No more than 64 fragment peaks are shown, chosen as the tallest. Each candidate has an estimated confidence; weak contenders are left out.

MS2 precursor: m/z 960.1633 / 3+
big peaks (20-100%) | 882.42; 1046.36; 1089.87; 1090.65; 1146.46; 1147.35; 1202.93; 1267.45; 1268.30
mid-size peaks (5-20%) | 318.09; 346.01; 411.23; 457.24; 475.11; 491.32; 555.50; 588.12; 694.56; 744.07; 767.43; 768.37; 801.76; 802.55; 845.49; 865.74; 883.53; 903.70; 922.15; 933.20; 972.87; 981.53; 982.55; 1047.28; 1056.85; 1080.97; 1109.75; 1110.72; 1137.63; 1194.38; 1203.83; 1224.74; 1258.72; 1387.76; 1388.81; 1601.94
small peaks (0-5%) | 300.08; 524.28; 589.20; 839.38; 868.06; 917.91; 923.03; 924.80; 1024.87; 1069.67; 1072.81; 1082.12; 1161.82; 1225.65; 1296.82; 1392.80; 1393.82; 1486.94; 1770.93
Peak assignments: y(7) 767.43, y(8) +D 882.42, y(9) +V 981.53, y(10) +K 1109.75, y(10)^2 555.50, y(11) +D 1224.74, y(12) +Y 1387.76, y(12)^2 694.56, y(13) +V 1486.94, y(13)^2 744.07, y(14) +D 1601.94, y(15)^2 +K 865.74, y(16)^2 +I 922.15, y(17)^2 +T 972.87, y(18)^2 +F 1046.36, y(19)^2 +S 1089.87, y(20)^2 +L 1146.46, y(21)^2 +I 1202.93, y(22)^2 +E 1267.45, y(22)^3 845.49, b(3) +(+27.99)-M(+15.99)GI 346.01, b(4) +E 475.11, b(5) +I 588.12, b(12) 1392.80, b(18)^2 1056.85, y(3)-NH3 300.08, a(3) 318.09, y(19)-H2O^2 or y(19)-NH3^2 1080.97, b(5) isotope 589.20, y(7) isotope 768.37, y(8) isotope 883.53, y(9) isotope 982.55, y(10) isotope 1110.72, y(11) isotope 1225.65, y(12) isotope 1388.81, b(12) isotope 1393.82
Sequence: (+27.99)-M(+15.99)GIEILSFTIKDVYDKVDYLSSLGK - 75%
Measured neutral mass: 2877.468 Da

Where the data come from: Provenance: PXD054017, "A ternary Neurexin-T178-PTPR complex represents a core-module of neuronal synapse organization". The study's record names Mus musculus and Rattus norvegicus. Recorded for this sample: material: brain membrane fraction; treatment: affinity purification with anti-TAFA2; method: Orbitrap Elite, CID top10. The peptides come from proteins digested with trypsin. Fragmentation mode: CID. Expect fragment mass errors of up to 0.5 m/z.